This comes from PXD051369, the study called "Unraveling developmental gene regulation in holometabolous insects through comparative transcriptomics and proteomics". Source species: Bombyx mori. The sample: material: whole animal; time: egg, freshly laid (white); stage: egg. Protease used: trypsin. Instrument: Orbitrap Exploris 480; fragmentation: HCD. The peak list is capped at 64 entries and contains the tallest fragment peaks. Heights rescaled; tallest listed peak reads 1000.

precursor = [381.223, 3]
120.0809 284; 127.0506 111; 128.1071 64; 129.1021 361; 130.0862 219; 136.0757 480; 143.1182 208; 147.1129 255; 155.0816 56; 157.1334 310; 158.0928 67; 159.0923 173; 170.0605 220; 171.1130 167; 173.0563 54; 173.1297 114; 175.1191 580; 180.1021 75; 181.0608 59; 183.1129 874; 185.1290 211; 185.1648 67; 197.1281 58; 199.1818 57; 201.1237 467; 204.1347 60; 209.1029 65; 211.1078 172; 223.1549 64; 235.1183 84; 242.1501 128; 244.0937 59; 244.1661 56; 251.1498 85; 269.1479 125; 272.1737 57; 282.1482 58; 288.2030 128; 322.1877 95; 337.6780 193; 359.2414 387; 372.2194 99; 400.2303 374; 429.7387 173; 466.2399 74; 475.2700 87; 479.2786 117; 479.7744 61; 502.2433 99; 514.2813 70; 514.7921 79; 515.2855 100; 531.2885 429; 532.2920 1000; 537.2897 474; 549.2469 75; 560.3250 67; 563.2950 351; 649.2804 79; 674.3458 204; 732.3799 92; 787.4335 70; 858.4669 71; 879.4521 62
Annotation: a2 = 157.1334, y1-17 = 158.0928, y1 = 175.1191, b2 = 185.1290, AVA internal = 242.1501, y5^2 = 269.1479, ALH internal = 322.1877, y6^2 = 337.6780, y4 = 400.2303, y8^2 = 429.7387, b10-18^2 = 475.2700, y10^2 = 514.7921, y5 = 537.2897, y6 = 674.3458, y7 = 787.4335, y8 = 858.4669
Putative peptide: LAVALHHGPAR
Confidence in the match: 99%
Modifications: none | Calculated mass: 1140.6516 Da | Bonds covered: 8 of 10 | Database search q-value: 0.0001 | From protein: Transcription termination factor 2 (A0A8R2M9A6) | Residues: 768-778 | Taxon: Bombyx mori | Neutral mass: 1140.647 Da